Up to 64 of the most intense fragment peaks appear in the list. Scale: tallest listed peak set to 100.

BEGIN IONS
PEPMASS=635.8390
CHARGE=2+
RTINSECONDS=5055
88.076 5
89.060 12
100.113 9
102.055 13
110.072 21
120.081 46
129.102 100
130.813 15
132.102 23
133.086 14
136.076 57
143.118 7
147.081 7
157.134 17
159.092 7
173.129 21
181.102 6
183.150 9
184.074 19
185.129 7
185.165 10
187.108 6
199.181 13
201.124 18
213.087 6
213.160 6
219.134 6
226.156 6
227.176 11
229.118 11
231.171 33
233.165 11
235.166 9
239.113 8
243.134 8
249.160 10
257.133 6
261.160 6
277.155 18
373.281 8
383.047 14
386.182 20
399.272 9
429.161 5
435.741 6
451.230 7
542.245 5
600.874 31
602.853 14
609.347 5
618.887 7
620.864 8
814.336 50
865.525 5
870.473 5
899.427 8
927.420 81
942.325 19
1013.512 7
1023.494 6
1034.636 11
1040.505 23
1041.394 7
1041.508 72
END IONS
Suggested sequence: THFPSEDILLV
Posterior probability: 99%
Modifications: none
Chemical formula: C59H91N13O18
Calculated monoisotopic mass: 1269.6605 Da
Precursor error: +2.3 ppm
Intensity explained: 31%
Cleavages seen: 5 of 10
Protein match: Pyridine nucleotide-disulfide oxidoreductase domain-containing protein 1 (PYROXD1, Q8WU10)
Residues: 31-41
Protein's organism: Homo sapiens
Identified fragments:
231.171 y2 +LV
239.113 b2 +TH
386.182 b3 +F
814.336 b7
927.420 b8 +I
1040.505 b9 +L
213.160 y2-H2O
899.427 a8
429.161 int PSED
542.245 int PSEDI
102.055 Imm-E
110.072 Imm-H
120.081 Imm-F

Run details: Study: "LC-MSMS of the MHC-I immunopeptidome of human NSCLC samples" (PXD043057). Source organism: Homo sapiens. Recorded for this sample: material: lung tumor tissue; clinical group: non-small cell lung carcinoma; extract: MHC class I immunoprecipitation (W6/32), eluted peptides. No protease was used to prepare these peptides. The peptides were measured on orbitrap.